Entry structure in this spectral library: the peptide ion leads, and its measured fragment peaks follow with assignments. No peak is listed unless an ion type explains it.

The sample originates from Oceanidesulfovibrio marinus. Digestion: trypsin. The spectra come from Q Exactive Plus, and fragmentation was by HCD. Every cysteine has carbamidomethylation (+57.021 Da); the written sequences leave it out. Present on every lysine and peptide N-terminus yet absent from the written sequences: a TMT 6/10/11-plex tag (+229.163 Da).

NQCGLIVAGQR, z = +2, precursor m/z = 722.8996
112.09 8 Imm-R-NH3
158.09 12 y(1)-NH3
175.12 62 y(1)
230.17 100 whole tag
286.15 12 y(2)-NH3
343.17 9 y(3)-NH3
344.21 18 b(1)
472.27 8 b(2)
714.39 37 prec-NH3^2
802.41 15 b(5)
915.49 22 b(6)
1014.56 12 b(7)
1085.60 8 b(8)
Confidence: 0.99

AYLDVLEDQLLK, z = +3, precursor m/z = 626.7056
101.07 3 Imm-Q
102.06 5 Imm-E
230.17 14 whole tag
243.13 9 int(LE)
244.09 9 int(DQ)
355.12 5 int(EDQ-H2O)
358.16 6 int(LED)
373.13 4 int(EDQ)
376.27 100 y(1)
489.36 76 y(2)
577.35 3 b(3)
602.44 16 y(3)
692.38 31 b(4)
713.47 5 y(4)-NH3
730.50 5 y(4)
791.45 41 b(5)
845.53 4 y(5)
904.53 15 b(6)
1033.58 4 b(7)
1148.60 4 b(8)
Confidence: 0.99

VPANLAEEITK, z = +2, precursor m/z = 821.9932
230.17 71 whole tag
283.14 6 int(PAN)
301.24 41 a(1)
329.24 100 b(1)
376.27 25 y(1)
477.32 15 y(2)
590.41 9 y(3)
611.37 4 b(4)
657.87 7 y(10)^2
719.45 7 y(4)
724.45 4 b(5)
813.49 5 prec-NH3^2
848.49 8 y(5)
919.53 9 y(6)
1053.58 4 b(8)
1314.75 46 y(10)
Confidence: 0.99

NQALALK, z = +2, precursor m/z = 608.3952
101.07 14 Imm-Q
230.17 100 whole tag
344.21 35 b(1)
376.28 70 y(1)
472.27 30 b(2)
489.36 30 y(2)
543.31 31 b(3)
560.40 43 y(3)
599.88 51 prec-NH3^2
656.39 27 b(4)
673.48 23 y(4)
727.43 34 b(5)
744.52 20 y(5)
840.51 18 b(6)
Confidence: 0.99